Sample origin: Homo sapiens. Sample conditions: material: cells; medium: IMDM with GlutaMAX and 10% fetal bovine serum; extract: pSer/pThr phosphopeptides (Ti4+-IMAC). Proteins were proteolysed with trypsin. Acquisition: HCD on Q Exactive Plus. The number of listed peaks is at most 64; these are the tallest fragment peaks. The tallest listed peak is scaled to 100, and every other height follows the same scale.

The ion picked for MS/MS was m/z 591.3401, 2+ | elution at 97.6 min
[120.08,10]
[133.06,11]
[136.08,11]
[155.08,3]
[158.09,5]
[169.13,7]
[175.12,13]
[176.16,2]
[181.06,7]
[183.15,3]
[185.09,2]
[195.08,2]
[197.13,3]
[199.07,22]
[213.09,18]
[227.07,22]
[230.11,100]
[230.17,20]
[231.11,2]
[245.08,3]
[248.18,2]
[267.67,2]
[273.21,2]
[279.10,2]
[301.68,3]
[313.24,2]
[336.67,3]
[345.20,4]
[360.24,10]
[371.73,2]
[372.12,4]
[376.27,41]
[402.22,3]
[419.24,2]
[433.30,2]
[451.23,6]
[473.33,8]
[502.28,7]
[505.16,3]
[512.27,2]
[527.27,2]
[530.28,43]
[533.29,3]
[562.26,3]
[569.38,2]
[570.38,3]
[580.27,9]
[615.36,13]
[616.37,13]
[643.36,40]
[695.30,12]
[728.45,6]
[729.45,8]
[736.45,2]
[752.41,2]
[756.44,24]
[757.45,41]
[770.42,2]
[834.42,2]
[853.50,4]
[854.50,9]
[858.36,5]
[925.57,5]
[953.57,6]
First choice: [+229.1629]-DGQILPVPN - 0.99
Modified residues: a TMT 6/10/11-plex tag on the N-terminus
Intensity explained: 48%
Observed mass: 1180.666 Da
Peptide ends: one end was not made by the enzyme
Order not shown by the fragments: none
Ion assignments: 133.06 -> y1 +N | 230.11 -> y2 +P | 345.20 -> b1 +[+229.1629]-D | 402.22 -> b2 +G | 530.28 -> b3 +Q | 643.36 -> b4 +I | 756.44 -> b5 +L | 853.50 -> b6 +P | 213.09 -> y2-NH3 | 512.27 -> b3-H2O | 502.28 -> a3 | 615.36 -> a4 | 728.45 -> a5 | 169.13 -> int(PV-CO) | 197.13 -> int(PV) | 230.17 -> tag ion